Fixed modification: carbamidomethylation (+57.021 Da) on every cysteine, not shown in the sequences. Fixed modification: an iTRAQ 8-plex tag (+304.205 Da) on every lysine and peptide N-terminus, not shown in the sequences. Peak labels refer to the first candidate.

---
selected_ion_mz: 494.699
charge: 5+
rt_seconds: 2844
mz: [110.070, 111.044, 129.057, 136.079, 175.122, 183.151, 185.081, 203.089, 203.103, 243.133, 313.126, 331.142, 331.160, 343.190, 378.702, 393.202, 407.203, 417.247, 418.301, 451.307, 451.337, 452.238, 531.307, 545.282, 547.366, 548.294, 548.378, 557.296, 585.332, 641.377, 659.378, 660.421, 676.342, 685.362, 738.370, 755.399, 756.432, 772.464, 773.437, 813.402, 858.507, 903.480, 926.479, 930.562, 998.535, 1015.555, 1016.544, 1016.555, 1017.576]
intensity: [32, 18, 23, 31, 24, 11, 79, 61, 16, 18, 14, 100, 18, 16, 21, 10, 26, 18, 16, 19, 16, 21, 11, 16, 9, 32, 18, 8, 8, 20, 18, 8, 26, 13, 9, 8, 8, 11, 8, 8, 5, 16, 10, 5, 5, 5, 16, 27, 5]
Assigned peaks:
110.070  imm H
378.702  b4++
452.238  b5++
548.294  b2+
548.378  y2+
557.296  b7++
685.362  b3+
738.370  b4-H2O+
903.480  b5+
998.535  b6-H2O+
1016.544  b6+
Candidate: ENHAFLPIVVDGVLLPK
Chance of being right: 0.90
Runners-up: none close
Monoisotopic mass: 2468.4616 Da
Backbone bonds with an ion: 7 of 16
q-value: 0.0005
Measured neutral mass: 2468.459 Da
Order not fixed by the main ion series: E1-N2, I8-L15, P16-K17

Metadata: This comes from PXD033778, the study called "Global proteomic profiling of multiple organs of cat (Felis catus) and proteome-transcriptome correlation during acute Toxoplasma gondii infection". Species sampled: Felis catus. Experimental condition: time: 7 days post-infection. Digested with trypsin. Instrument: TripleTOF 5600.